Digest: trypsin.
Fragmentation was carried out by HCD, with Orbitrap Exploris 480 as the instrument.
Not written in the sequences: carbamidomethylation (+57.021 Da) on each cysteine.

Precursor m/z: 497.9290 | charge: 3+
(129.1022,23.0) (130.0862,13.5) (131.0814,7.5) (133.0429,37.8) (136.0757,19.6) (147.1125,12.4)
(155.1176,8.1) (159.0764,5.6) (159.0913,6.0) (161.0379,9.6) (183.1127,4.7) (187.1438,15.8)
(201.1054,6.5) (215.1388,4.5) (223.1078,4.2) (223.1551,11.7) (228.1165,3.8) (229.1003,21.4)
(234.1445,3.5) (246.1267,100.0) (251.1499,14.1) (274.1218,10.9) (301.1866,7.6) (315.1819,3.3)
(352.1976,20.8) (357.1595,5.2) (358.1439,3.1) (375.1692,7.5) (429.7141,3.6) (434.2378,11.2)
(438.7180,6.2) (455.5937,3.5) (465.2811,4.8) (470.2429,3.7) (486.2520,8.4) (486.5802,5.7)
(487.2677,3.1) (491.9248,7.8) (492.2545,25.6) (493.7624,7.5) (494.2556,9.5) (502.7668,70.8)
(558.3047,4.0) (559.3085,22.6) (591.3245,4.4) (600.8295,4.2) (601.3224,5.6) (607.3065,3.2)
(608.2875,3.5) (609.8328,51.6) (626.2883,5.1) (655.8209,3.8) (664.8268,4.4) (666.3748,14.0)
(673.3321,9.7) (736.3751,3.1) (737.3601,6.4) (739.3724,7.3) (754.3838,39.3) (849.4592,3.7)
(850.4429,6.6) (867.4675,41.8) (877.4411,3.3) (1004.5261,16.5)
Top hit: CLTLHIYRNSSK - very strong
Observed mass: 1490.765 Da | Order taken from the database: R8-S10
Assigned peaks:
y1-H2O	129.1022
y1-NH3	130.0862
a1	133.0429
Imm-Y	136.0757
y1	147.1125
internal LT-CO	187.1438
internal LT	215.1388
internal LH-CO	223.1551
y2	234.1445
a2	246.1267
internal LH	251.1499
b2	274.1218
internal TLH	352.1976
b3-H2O	357.1595
b3	375.1692
y7(2+)	434.2378
internal LTLH	465.2811
b4-H2O	470.2429
p-H2O(3+)	491.9248
p-NH3(3+)	492.2545
y8-H2O(2+)	493.7624
y8-NH3(2+)	494.2556
y8(2+)	502.7668
y9(2+)	559.3085
y5	591.3245
y10-H2O(2+)	600.8295
y10-NH3(2+)	601.3224
b5-H2O	607.3065
y10(2+)	609.8328
b11-NH3(2+)	664.8268
y11(2+)	666.3748
b11(2+)	673.3321
y6-H2O	736.3751
y6-NH3	737.3601
y6	754.3838
y7-H2O	849.4592
y7-NH3	850.4429
y7	867.4675
y8	1004.5261